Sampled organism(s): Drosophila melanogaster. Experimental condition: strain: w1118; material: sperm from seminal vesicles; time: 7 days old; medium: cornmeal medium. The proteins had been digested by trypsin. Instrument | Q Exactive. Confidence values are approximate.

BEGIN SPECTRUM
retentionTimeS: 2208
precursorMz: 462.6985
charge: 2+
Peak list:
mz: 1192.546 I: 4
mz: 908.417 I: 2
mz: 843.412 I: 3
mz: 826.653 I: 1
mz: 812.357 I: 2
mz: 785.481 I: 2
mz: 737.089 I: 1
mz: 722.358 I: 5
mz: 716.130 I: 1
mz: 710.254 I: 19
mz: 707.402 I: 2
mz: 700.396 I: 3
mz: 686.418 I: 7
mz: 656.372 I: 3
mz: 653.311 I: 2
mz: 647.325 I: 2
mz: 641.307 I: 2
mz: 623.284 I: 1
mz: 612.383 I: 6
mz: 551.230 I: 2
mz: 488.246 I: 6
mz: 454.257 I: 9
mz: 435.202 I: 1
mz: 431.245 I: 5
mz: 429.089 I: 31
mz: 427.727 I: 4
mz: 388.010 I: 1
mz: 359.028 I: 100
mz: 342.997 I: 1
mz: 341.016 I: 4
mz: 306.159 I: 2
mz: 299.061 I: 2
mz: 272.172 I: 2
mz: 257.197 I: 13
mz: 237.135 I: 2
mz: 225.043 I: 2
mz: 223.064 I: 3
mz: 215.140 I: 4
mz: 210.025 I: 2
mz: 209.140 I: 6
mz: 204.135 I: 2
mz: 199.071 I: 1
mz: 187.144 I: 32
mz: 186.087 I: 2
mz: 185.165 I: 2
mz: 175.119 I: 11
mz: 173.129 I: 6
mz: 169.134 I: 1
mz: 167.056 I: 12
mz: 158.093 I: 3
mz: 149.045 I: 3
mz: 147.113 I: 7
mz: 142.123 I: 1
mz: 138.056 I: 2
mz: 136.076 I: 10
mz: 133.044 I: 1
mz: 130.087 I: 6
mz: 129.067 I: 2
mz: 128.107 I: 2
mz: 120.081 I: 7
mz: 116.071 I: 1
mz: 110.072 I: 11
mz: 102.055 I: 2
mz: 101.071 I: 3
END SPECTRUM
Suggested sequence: TIC[Carbamidomethyl]DEMR
Confidence in the match: fairly high
Modifications: carbamidomethylation on C3 | Elemental formula: C35H61N11O14S2 | Mass error: -1.8 ppm | Matched intensity: 19% | Cleavages seen: 4 of 6 | Taxon: Drosophila melanogaster | Neutral mass: 923.382 Da
Peak identities: 175.12 [y1] | 306.16 [y2] | 435.20 [y3] | 710.25 [y5] | 215.14 [b2] | 158.09 [y1-NH3] | 187.14 [a2] | 102.06 [Imm-E] | 133.04 [Imm-C(cam)]